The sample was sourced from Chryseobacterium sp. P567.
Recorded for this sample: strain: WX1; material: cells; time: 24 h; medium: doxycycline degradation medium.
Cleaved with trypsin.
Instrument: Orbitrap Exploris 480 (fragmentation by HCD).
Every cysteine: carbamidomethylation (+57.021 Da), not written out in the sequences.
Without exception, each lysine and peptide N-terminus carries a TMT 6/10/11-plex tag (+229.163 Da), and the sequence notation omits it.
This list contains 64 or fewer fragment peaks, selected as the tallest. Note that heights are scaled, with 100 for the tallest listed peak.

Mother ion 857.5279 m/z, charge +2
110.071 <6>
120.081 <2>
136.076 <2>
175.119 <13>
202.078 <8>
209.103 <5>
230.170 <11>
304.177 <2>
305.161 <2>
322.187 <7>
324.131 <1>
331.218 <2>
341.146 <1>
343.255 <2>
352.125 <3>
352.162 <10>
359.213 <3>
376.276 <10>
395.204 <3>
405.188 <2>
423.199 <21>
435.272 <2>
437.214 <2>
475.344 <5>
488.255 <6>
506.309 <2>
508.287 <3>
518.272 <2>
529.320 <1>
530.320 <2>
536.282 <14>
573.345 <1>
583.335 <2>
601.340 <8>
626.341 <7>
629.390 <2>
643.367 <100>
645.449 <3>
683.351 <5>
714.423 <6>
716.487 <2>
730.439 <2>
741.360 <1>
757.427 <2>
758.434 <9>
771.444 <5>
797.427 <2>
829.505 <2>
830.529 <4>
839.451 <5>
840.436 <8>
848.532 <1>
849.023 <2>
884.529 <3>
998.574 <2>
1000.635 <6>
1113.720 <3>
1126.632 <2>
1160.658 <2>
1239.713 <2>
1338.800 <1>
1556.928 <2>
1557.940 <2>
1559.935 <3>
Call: EELIGINAGIVK 0.99
Calculated mass: 1713.0442 Da | Mass error: -1.7 ppm | Intensity explained: 25% | Bonds covered: 11 of 11 | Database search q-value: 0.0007 | Order not shown by the fragments: none
Fragment ions: intact tag at 230.170 | a1 at 331.218 | b1 at 359.213 | y1 at 376.276 | y2 at 475.344 | b2 at 488.255 | a3 at 573.345 | b3 at 601.340 | y4 at 645.449 | b4 at 714.423 | y5 at 716.487 | b5 at 771.444 | y6 at 830.529 | precursor-18^2+ at 848.532 | precursor-17^2+ at 849.023 | b6 at 884.529 | b7 at 998.574 | y8 at 1000.635 | y9 at 1113.720 | b9 at 1126.632 | b10 at 1239.713